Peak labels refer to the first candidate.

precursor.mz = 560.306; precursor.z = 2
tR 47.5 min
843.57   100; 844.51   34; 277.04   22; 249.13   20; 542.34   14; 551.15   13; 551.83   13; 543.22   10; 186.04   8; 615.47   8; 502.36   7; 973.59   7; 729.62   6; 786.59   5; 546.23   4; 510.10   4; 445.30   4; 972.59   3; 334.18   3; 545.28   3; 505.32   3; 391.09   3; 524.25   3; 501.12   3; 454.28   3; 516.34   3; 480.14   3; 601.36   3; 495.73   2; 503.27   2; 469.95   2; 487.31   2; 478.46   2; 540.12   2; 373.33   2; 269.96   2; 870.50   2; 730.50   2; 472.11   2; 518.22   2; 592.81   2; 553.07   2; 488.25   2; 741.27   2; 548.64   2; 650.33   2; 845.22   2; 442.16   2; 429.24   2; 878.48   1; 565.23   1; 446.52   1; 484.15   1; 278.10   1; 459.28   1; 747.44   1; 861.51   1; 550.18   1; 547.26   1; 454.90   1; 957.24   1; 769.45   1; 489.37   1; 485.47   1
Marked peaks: [(373.33, "y3"), (502.36, "y4"), (615.47, "y5"), (729.62, "y6"), (786.59, "y7"), (843.57, "y8"), (972.59, "y9"), (277.04, "b2"), (334.18, "b3"), (391.09, "b4"), (505.32, "b5"), (973.59, "b9"), (601.36, "b6-NH3"), (249.13, "a2"), (551.15, "p-H2O++"), (503.27, "y4 isotope"), (730.50, "y6 isotope"), (844.51, "y8 isotope")]
Match: FEGGNIELLK
P(correct): 0.99
Theoretical neutral mass: 1118.5972 Da
Explained intensity: 66%
Bond coverage: 8 of 9
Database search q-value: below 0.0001

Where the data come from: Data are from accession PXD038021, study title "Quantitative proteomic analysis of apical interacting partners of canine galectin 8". Sample origin: Canis lupus familiaris. Sample conditions: treatment: GST-galectin 8 pull-down; extract: apical biotinylation and two-step affinity purification. Cleaved with trypsin. Acquisition details: instrument LTQ Orbitrap Elite, fragmentation CID. Expect fragment mass errors of up to 0.5 m/z.